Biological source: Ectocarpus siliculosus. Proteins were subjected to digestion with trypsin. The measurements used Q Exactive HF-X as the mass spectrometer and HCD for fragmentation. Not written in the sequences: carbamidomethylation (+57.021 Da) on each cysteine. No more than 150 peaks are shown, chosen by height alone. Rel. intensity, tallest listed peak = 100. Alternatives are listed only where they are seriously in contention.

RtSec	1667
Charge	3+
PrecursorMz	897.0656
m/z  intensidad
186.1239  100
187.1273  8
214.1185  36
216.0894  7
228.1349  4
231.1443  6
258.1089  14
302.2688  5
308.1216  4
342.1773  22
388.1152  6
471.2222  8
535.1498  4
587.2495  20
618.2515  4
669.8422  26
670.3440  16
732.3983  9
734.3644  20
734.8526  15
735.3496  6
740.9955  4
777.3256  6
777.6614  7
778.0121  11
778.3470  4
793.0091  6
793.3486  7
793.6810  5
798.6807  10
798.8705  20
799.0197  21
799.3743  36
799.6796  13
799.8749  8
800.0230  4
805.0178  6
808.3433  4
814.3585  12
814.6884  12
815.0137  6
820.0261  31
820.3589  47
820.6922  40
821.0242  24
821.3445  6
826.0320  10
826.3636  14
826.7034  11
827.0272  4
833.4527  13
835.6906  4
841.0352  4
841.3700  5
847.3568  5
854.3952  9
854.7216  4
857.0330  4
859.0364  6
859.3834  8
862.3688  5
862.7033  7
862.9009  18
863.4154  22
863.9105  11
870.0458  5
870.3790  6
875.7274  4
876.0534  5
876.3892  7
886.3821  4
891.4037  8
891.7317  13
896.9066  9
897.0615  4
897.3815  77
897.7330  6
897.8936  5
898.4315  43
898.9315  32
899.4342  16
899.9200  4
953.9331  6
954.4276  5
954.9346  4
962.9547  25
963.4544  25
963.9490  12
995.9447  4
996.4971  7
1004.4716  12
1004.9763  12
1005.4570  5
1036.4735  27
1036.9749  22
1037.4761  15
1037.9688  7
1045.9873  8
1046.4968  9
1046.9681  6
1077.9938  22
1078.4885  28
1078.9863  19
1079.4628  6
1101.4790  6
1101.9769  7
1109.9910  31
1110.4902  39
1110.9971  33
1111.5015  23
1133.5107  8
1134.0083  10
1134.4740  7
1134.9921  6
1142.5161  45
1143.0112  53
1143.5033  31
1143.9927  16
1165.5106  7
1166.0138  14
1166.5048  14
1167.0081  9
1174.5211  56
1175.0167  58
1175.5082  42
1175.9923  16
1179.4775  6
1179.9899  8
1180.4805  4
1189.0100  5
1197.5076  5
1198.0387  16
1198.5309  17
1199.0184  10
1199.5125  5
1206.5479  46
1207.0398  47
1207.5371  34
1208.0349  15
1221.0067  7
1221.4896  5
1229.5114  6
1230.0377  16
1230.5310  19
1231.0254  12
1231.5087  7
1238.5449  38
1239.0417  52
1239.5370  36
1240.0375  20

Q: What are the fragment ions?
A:
732.3983  y(7)
833.4527  y(8) +T
996.4971  y(9) +Y
669.8422  y(12)^2+ +GRE
734.3644  y(13)^2+ +E
798.8705  y(14)^2+ +E
862.9009  y(15)^2+ +Q
962.9547  y(17)^2+ +EA
1036.4735  y(18)^2+ +M[+15.9949]
1109.9910  y(19)^2+ +M[+15.9949]
1174.5211  y(20)^2+ +E
1238.5449  y(21)^2+ +Q
826.0320  y(21)^3+
214.1185  b(2) +NV
342.1773  b(3) +Q
471.2222  b(4) +E
618.2515  b(5) +M[+15.9949]
847.3568  b(14)^2+
854.3952  y(15)-NH3^2+
953.9331  y(17)-H2O^2+
1004.4716  y(18)-CH4SO^2+
1077.9938  y(19)-CH4SO^2+
1101.4790  y(19)-NH3^2+
1142.5161  y(20)-CH4SO^2+
1165.5106  y(20)-H2O^2+
1166.0138  y(20)-NH3^2+
1206.5479  y(21)-CH4SO^2+
1229.5114  y(21)-H2O^2+
1230.0377  y(21)-NH3^2+
186.1239  a(2)
891.4037  p-NH3^3+
897.0615  p^3+
228.1349  internal VQ
258.1089  internal QE
187.1273  a(2) 13C
670.3440  y(12)^2+ 13C
799.3743  y(14)^2+ 13C
799.8749  y(14)^2+ 13C2
826.3636  y(21)^3+ 13C
826.7034  y(21)^3+ 13C2
891.7317  p-NH3^3+ 13C
954.4276  y(17)-H2O^2+ 13C
954.9346  y(17)-H2O^2+ 13C2
963.4544  y(17)^2+ 13C
963.9490  y(17)^2+ 13C2
1004.9763  y(18)-CH4SO^2+ 13C
1036.9749  y(18)^2+ 13C
1037.4761  y(18)^2+ 13C2
1037.9688  y(18)^2+ 13C3
1078.4885  y(19)-CH4SO^2+ 13C
1078.9863  y(19)-CH4SO^2+ 13C2
1101.9769  y(19)-NH3^2+ 13C
1110.4902  y(19)^2+ 13C
1110.9971  y(19)^2+ 13C2
1111.5015  y(19)^2+ 13C3
1143.0112  y(20)-CH4SO^2+ 13C
1143.5033  y(20)-CH4SO^2+ 13C2
1175.0167  y(20)^2+ 13C
1175.5082  y(20)^2+ 13C2
1207.0398  y(21)-CH4SO^2+ 13C
1207.5371  y(21)-CH4SO^2+ 13C2
1208.0349  y(21)-CH4SO^2+ 13C3
1230.5310  y(21)-NH3^2+ 13C
1231.0254  y(21)-NH3^2+ 13C2
1239.0417  y(21)^2+ 13C
1239.5370  y(21)^2+ 13C2
1240.0375  y(21)^2+ 13C3

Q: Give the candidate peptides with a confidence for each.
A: NVQEM[+15.9949]M[+15.9949]EAQEEGREYTGTSRPSK - 0.99